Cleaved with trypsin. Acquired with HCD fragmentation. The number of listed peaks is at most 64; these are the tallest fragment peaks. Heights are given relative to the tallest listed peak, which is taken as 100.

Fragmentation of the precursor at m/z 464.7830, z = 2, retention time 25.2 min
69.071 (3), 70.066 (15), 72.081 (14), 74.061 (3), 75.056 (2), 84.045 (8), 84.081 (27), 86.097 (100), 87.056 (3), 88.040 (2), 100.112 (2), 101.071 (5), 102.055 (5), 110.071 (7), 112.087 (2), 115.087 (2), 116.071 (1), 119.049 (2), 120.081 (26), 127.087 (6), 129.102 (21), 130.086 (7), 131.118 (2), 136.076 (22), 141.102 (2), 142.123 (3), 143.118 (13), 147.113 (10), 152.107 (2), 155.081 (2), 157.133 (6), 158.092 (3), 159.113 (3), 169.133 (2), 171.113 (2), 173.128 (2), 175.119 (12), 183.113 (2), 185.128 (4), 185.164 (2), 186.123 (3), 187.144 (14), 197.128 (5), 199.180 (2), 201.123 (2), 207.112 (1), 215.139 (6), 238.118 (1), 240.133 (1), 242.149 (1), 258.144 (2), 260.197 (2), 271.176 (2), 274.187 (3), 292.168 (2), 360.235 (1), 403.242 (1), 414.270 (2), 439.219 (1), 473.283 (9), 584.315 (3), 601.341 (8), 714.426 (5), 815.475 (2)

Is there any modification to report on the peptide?
Modifications to report: none.

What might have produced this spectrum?
LTIQGAGLR, probability 99%

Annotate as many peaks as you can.
74.061 → imm(T)
84.045 → imm(Q-17)
86.097 → imm(L/I)
101.071 → imm(Q)
112.087 → imm(R-17)
158.092 → y1-17
175.119 → y1
187.144 → a2
197.128 → b2-18
215.139 → b2
242.149 → internal AGL
271.176 → y2-17
473.283 → y5
584.315 → y6-17
601.341 → y6
714.426 → y7
815.475 → y8

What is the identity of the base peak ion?
The signal at m/z 86.097 corresponds to imm(L/I), namely the immonium ion of leucine or isoleucine.